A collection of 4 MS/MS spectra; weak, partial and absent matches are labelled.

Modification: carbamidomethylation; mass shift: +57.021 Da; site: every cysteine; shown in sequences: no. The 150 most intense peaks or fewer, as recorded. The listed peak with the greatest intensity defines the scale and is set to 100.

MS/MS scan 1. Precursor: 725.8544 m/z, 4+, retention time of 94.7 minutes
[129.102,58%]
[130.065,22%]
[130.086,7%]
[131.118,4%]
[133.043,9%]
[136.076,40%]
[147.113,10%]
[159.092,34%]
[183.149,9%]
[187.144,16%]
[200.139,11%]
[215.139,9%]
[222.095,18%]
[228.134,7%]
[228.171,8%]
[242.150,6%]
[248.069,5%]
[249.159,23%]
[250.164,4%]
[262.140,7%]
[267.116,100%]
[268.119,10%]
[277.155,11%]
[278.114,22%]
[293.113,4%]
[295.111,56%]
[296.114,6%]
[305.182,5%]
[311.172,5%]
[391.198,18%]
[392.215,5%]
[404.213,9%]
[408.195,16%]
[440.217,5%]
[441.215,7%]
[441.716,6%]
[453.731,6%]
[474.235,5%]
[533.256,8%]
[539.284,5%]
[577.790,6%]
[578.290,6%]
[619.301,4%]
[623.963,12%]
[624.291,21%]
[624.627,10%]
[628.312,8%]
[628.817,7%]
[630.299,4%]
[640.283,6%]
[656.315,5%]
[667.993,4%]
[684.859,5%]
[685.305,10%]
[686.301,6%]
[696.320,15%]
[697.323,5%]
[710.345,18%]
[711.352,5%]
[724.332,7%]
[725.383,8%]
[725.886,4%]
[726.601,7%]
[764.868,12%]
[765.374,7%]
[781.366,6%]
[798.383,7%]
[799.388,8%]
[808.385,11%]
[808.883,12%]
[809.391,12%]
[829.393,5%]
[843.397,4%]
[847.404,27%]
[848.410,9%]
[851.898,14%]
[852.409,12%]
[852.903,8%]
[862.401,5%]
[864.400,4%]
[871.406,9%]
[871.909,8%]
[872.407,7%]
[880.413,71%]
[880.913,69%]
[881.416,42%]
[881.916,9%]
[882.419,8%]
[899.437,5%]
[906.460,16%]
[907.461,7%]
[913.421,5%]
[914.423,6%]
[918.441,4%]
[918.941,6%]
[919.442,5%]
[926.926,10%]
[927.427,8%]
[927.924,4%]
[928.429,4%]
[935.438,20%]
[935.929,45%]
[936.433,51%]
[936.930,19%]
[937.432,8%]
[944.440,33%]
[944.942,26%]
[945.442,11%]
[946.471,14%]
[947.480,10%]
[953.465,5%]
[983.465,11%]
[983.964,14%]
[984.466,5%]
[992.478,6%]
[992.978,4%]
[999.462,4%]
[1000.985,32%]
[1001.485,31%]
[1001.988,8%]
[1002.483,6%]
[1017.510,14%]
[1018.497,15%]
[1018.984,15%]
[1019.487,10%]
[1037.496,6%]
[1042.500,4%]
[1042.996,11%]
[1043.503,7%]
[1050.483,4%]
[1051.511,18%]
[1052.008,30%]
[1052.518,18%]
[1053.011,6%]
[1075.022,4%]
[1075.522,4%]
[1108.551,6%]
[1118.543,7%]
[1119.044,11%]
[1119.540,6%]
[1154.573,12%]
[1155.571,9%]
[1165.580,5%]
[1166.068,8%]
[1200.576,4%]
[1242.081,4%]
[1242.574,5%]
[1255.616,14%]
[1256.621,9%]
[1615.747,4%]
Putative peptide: MYLYNLTLQGSSCITHAVHGNFSGTK picked at isotope +1, probability 99%
Modified residues: only the fixed ones
Bonds covered: 21 of 25
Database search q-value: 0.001
Protein match: Splicing factor 3B subunit 3 (LOC113496785, A0A7E5VUV2)
Fragment ions:
- y1, 147.113
- y3, 305.182
- y4, 392.215
- y5, 539.284
- y7, 710.345
- y8, 847.404
- y9, 946.471
- y10, 1017.510
- y11, 1154.573
- y11(2+), 577.790
- y12, 1255.616
- y12(2+), 628.312
- y13(2+), 684.859
- y14(2+), 764.868
- y15, 1615.747
- y15(2+), 808.385
- y16(2+), 851.898
- y17(2+), 880.413
- y18(2+), 944.440
- y19(2+), 1000.985
- y20(2+), 1051.511
- b2, 295.111
- b3, 408.195
- b5, 685.305
- b6, 798.383
- b7, 899.437
- b25(3+), 918.441
- y1-H2O, 129.102
- y1-NH3, 130.086
- y8-H2O, 829.393
- y12-H2O(2+), 619.301
- y15-H2O(2+), 799.388
- y16-NH3(2+), 843.397
- y17-H2O(2+), 871.406
- y18-H2O(2+), 935.438
- y18-NH3(2+), 935.929
- y19-NH3(2+), 992.478
- y20-H2O(2+), 1042.500
- y20-NH3(2+), 1042.996
- b6-NH3, 781.366
- b18-NH3(2+), 1018.497
- a2, 267.116
- internal LT-CO, 187.144
- internal NL-CO, 200.139
- internal LT, 215.139
- internal NL, 228.134
- internal LQ, 242.150
- internal SC, 248.069
- internal YL-CO, 249.159
- internal YL, 277.155
- internal YN, 278.114
- internal LYN, 391.198
- internal YLY, 440.217
- imm C(cam), 133.043
- imm Y, 136.076
- internal YL-CO+i, 250.164
- a2+i, 268.119
- b2+i, 296.114
- y11(2+)+i, 578.290
- y12(2+)+i, 628.817
- y7+i, 711.352
- y14(2+)+i, 765.374
- y15(2+)+i, 808.883
- y15(2+)+2i, 809.391
- y8+i, 848.410
- y17-H2O(2+)+i, 871.909
- y17-H2O(2+)+2i, 872.407
- y17(2+)+i, 880.913
- y17(2+)+2i, 881.416
- y17(2+)+3i, 881.916
- y18-NH3(2+)+i, 936.433
- y18-NH3(2+)+2i, 936.930
- y18-NH3(2+)+3i, 937.432
- y18(2+)+i, 944.942
- y18(2+)+2i, 945.442
- y9+i, 947.480
- y19-NH3(2+)+i, 992.978
- y19(2+)+i, 1001.485
- y19(2+)+2i, 1001.988
- y19(2+)+3i, 1002.483
- y20-NH3(2+)+i, 1043.503
- y20(2+)+i, 1052.008
- y20(2+)+2i, 1052.518
- y20(2+)+3i, 1053.011
- y11+i, 1155.571
- y12+i, 1256.621

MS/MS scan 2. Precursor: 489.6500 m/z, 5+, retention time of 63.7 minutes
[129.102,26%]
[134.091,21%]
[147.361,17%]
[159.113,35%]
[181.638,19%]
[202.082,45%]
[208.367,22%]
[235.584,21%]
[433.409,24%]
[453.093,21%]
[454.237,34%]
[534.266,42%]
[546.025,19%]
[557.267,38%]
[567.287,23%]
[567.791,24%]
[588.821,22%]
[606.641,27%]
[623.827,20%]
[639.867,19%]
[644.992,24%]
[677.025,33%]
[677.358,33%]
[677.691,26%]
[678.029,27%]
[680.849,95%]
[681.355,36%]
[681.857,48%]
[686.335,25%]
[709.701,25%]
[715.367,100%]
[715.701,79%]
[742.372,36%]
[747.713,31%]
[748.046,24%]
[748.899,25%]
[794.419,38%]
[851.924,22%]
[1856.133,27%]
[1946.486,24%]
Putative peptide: VSNDGRIN[Deamidated]GGLNLSRAIGDHSYK, probability 85% / something unlisted, probability 15%
Modified residues: deamidation on N8
Bonds covered: 8 of 22
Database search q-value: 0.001
Protein match: protein-serine/threonine phosphatase (LOC113505975, A0A7E5WWV2)
Fragment ions:
- y4, 534.266
- y10(2+), 567.287
- y11(2+), 623.827
- y12(2+), 680.849
- y12(3+), 454.237
- y15(2+), 794.419
- y16(2+), 851.924
- y19(3+), 677.025
- y20(3+), 715.367
- b7, 742.372
- y1-H2O, 129.102
- a2, 159.113
- internal SN, 202.082
- y10(2+)+i, 567.791
- y19(3+)+i, 677.358
- y19(3+)+2i, 677.691
- y19(3+)+3i, 678.029
- y12(2+)+i, 681.355
- y12(2+)+2i, 681.857
- y20(3+)+i, 715.701

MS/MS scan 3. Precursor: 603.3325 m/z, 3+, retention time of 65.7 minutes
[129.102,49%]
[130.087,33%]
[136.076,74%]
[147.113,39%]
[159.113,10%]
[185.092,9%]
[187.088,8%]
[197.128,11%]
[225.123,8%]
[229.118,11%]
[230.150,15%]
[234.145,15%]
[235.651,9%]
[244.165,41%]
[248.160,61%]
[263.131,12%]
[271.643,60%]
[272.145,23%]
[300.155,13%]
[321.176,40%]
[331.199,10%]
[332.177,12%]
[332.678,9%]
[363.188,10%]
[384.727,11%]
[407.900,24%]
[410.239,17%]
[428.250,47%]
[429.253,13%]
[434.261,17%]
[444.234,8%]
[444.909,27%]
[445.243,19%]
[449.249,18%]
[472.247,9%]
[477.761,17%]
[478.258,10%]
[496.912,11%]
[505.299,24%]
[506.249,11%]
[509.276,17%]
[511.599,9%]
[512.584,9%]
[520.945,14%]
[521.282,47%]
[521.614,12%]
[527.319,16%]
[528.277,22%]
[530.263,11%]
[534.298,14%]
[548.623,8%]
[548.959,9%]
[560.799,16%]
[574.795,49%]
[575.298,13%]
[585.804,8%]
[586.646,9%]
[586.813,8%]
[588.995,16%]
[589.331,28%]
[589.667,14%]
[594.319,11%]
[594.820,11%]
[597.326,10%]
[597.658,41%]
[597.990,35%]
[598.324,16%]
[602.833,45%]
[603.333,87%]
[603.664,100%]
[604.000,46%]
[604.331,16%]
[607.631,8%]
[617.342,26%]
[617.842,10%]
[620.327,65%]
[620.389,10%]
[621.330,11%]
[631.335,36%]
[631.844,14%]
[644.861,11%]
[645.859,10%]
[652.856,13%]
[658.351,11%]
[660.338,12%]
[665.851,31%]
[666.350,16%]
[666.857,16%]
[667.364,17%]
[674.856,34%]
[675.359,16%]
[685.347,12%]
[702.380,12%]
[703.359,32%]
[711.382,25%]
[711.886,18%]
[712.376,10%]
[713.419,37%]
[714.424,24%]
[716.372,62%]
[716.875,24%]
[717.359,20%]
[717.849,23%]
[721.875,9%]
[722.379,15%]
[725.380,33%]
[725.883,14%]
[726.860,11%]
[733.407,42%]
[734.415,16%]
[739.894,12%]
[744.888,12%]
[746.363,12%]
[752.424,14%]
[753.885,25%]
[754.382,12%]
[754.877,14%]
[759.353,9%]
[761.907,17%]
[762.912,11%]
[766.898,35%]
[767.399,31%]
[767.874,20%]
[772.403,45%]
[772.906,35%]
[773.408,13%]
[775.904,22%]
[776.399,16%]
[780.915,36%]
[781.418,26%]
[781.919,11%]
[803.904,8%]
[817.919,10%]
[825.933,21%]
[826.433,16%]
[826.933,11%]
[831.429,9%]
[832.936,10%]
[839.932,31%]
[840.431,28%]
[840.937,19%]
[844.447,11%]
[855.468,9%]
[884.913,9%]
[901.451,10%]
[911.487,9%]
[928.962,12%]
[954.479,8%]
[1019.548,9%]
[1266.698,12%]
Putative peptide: [Carbamyl]-RRADIIEGLHQLDTK, probability 75% / something unlisted, probability 25%
Fragment ions:
- y1, 147.113
- y2, 248.160
- y3, 363.188
- y8, 911.487
- y11, 1266.698
- b4(2+), 271.643
- b6(2+), 384.727
- b7(2+), 449.249
- b8(2+), 477.761
- b9(2+), 534.298
- b13(2+), 780.915
- b14(2+), 831.429
- y1-H2O, 129.102
- y1-NH3, 130.087
- y2-H2O, 230.150
- b4-NH3(2+), 263.131
- b10-NH3(2+), 594.319
- b11-NH3(2+), 658.351
- b13-NH3(2+), 772.403
- precursor-H2O(3+), 597.326
- precursor-NH3(3+), 597.658
- precursor(3+), 603.333
- internal ADI, 300.155
- b4(2+)+i, 272.145
- b8(2+)+i, 478.258
- b10-NH3(2+)+i, 594.820
- precursor-NH3(3+)+i, 597.990
- precursor-NH3(3+)+2i, 598.324
- precursor(3+)+i, 603.664
- precursor(3+)+2i, 604.000
- precursor(3+)+3i, 604.331
- b13-NH3(2+)+i, 772.906
- b13-NH3(2+)+2i, 773.408
- b13(2+)+i, 781.418
- b13(2+)+2i, 781.919

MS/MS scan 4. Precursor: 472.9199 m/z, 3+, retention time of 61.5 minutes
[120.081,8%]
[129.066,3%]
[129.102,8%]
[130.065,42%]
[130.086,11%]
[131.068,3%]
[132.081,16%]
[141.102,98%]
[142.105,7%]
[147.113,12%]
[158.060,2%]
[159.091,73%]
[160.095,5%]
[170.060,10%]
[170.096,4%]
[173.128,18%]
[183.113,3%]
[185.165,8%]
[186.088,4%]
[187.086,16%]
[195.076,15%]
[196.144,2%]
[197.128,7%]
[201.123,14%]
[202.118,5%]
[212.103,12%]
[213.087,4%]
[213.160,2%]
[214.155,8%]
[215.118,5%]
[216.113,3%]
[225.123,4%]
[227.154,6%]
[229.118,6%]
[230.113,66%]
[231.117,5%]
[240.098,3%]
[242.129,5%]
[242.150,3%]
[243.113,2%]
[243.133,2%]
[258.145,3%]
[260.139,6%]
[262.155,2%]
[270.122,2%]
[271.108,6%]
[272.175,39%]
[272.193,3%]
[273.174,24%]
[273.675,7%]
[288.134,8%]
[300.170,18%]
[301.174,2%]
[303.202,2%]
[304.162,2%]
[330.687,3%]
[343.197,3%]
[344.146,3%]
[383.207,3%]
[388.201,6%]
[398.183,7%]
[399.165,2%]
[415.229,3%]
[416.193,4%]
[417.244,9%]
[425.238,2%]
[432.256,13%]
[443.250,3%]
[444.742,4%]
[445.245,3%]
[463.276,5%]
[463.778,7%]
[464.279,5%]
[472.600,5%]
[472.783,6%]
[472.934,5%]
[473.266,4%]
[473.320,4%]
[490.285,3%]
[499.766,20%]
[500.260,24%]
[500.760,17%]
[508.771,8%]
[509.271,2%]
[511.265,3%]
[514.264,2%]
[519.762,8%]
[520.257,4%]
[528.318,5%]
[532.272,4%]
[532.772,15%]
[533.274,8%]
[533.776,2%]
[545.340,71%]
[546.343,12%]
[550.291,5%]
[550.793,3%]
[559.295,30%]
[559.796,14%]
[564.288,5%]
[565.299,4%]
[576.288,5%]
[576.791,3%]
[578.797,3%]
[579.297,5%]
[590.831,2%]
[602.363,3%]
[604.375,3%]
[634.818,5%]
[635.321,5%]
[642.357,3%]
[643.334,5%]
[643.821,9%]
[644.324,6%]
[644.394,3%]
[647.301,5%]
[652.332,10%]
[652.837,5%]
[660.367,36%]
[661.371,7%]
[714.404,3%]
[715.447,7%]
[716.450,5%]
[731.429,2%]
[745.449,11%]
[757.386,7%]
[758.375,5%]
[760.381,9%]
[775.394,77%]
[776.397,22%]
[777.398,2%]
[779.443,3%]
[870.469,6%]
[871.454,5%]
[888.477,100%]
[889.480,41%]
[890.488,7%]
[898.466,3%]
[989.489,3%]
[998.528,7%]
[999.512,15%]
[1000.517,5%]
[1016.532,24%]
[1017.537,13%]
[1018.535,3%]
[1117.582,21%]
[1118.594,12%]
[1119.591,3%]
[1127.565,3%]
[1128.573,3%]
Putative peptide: IWTQIDDIREK, probability 99%
Modified residues: none
Bonds covered: 9 of 10
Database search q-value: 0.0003
Protein match: Dynein heavy chain, cytoplasmic (LOC113503403, A0A7E5WLB6)
Fragment ions:
- y1, 147.113
- y3, 432.256
- y4, 545.340
- y4(2+), 273.174
- y5, 660.367
- y5(2+), 330.687
- y6, 775.394
- y6(2+), 388.201
- y7, 888.477
- y7(2+), 444.742
- y8, 1016.532
- y8(2+), 508.771
- y9, 1117.582
- y9(2+), 559.295
- y10(2+), 652.332
- b2, 300.170
- b5, 642.357
- b6, 757.386
- y1-H2O, 129.102
- y1-NH3, 130.086
- y2-H2O, 258.145
- y3-NH3, 415.229
- y4-NH3, 528.318
- y5-NH3, 643.334
- y7-H2O, 870.469
- y7-NH3, 871.454
- y8-H2O, 998.528
- y8-NH3, 999.512
- y8-H2O(2+), 499.766
- y8-NH3(2+), 500.260
- y9-H2O(2+), 550.291
- y10-NH3(2+), 643.821
- b3-H2O, 383.207
- b4-H2O, 511.265
- a2, 272.175
- internal ID-CO, 201.123
- internal TQ-CO, 202.118
- internal TQ-H2O, 212.103
- internal QI-CO, 214.155
- internal ID, 229.118
- internal TQ, 230.113
- internal QI, 242.150
- internal WT-CO, 260.139
- internal WT-H2O, 270.122
- internal WT, 288.134
- internal TQI, 343.197
- internal IDD, 344.146
- internal WTQ-H2O, 398.183
- internal WTQ, 416.193
- internal DIRE, 514.264
- imm W, 159.091
- imm W+i, 160.095
- internal TQ+i, 231.117
- y4(2+)+i, 273.675
- b2+i, 301.174
- y7(2+)+i, 445.245
- y8-NH3(2+)+i, 500.760
- y8(2+)+i, 509.271
- y4+i, 546.343
- y9-H2O(2+)+i, 550.793
- y9(2+)+i, 559.796
- y10-NH3(2+)+i, 644.324
- y10(2+)+i, 652.837
- y5+i, 661.371
- y6+i, 776.397
- y6+2i, 777.398
- y7+i, 889.480
- y7+2i, 890.488
- y8-NH3+i, 1000.517
- y8+i, 1017.537
- y8+2i, 1018.535
- y9+i, 1118.594
- y9+2i, 1119.591

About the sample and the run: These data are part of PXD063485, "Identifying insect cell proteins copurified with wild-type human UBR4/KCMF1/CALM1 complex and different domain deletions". The sample was sourced from Trichoplusia ni. Sample conditions: strain: High Five cells; material: purified recombinant human UBR4/KCMF1/CALM1 complex with copurified insect proteins; extract: HisTrap affinity and size-exclusion purification. Enzyme used for proteolysis: trypsin. Fragmentation by HCD; spectra measured on Orbitrap Exploris 480.